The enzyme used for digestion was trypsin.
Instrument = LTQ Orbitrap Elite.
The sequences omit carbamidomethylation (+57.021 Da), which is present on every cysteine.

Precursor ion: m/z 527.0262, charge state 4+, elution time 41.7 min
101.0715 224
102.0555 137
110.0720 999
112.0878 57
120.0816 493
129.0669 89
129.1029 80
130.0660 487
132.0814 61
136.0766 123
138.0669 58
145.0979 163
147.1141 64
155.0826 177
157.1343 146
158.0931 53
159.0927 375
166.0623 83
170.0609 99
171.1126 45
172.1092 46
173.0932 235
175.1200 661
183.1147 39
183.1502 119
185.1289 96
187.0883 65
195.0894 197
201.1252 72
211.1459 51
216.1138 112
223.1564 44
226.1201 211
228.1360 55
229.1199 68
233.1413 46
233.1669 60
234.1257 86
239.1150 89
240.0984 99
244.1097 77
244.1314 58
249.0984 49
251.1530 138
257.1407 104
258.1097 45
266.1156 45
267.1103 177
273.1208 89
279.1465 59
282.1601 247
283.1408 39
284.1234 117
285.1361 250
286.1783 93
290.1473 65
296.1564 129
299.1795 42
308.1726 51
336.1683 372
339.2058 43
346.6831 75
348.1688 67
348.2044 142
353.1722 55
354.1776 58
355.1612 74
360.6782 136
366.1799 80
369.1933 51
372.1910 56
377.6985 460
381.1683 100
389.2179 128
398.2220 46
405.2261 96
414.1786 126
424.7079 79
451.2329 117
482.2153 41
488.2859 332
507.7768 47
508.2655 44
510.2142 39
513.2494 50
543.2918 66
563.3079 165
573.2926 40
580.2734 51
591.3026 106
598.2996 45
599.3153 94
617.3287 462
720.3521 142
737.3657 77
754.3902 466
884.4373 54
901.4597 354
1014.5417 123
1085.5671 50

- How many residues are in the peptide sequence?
  18 amino acid residues.

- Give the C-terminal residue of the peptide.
  Arginine, R.

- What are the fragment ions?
  175.1200 is y1 | 290.1473 is y2 | 389.2179 is y3 | 488.2859 is y4 | 617.3287 is y5 | 754.3902 is y6 | 377.6985 is y6^2 | 901.4597 is y7 | 451.2329 is y7^2 | 1014.5417 is y8 | 507.7768 is y8^2 | 1085.5671 is y9 | 543.2918 is y9^2 | 211.1459 is b2 | 348.2044 is b3 | 405.2261 is b4 | 591.3026 is b5 | 296.1564 is b5^2 | 720.3521 is b6 | 360.6782 is b6^2 | 424.7079 is b7^2 | 158.0931 is y1-NH3 | 273.1208 is y2-NH3 | 372.1910 is y3-NH3 | 599.3153 is y5-H2O | 737.3657 is y6-NH3 | 884.4373 is y7-NH3 | 573.2926 is b5-H2O | 183.1502 is a2 | 563.3079 is a5 | 145.0979 is int AT-CO | 155.0826 is int AT-H2O | 157.1343 is int AL-CO | 173.0932 is int AT | 185.1289 is int AL | 195.0894 is int HG | 201.1252 is int EV-CO | 216.1138 is int GW-CO | 223.1564 is int LH-CO | 226.1201 is int ATA-H2O | 229.1199 is int EV | 239.1150 is int HE-CO | 240.0984 is int EQ-H2O | 244.1097 is int GW | 244.1314 is int ATA | 249.0984 is int HE-H2O | 251.1530 is int LH | 257.1407 is int FH-CO | 258.1097 is int EQ | 267.1103 is int HE | 285.1361 is int FH | 286.1783 is int TAL | 308.1726 is int LHG | 348.1688 is int HEV-H2O | 366.1799 is int HEV | 381.1683 is int HGW | 398.2220 is int LFH | 414.1786 is int FHE | 510.2142 is int HGWE | 513.2494 is int FHEV | 101.0715 is immonium Q | 102.0555 is immonium E | 110.0720 is immonium H | 112.0878 is immonium R-NH3 | 120.0816 is immonium F | 159.0927 is immonium W

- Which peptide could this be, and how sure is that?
  PLHGWEQATALFHEVVDR
Assignment confidence: firm
Also possible: nothing close

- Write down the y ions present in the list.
  y1, y2, y3, y4, y5, y6, y7, y8 and y9.

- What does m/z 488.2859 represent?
  The peak at m/z 488.2859 is y4: the last 4 residues (VVDR), charge 1+.

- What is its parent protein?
  Putative cys1 protein (CLF_106687, G7YFI6, Clonorchis sinensis), residues 1141 to 1158; it is shared, with other genes numbering 1.